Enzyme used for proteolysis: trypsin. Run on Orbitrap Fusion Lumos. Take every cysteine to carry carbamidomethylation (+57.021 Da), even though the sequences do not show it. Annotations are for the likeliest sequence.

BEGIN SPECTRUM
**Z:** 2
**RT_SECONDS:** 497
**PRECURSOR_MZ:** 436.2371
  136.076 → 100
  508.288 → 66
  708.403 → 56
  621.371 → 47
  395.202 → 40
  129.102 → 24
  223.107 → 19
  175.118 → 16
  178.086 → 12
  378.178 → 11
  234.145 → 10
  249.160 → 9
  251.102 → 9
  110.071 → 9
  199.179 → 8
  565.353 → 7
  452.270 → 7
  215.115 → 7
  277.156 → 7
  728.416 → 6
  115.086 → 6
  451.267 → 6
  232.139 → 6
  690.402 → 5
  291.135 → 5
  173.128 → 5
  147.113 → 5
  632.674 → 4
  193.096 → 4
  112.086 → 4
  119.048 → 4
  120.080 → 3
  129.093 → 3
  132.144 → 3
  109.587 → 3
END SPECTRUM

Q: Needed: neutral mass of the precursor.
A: Mass (neutral) 870.460 Da, computed as (m/z − 1.00728) × 2.

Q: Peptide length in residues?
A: 7 amino acid residues.

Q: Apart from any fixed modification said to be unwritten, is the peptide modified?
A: None to report.

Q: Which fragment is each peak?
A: 175.12 y1, 232.14 y2, 395.20 y3, 508.29 y4, 621.37 y5, 708.40 y6, 251.10 b2, 215.12 y2-NH3, 378.18 y3-NH3, 223.11 a2, 249.16 int(IY-CO), 277.16 int(IY), 112.09 imm(R-NH3), 136.08 imm(Y)

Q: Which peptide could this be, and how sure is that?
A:
#1 YSIIYGR [99%]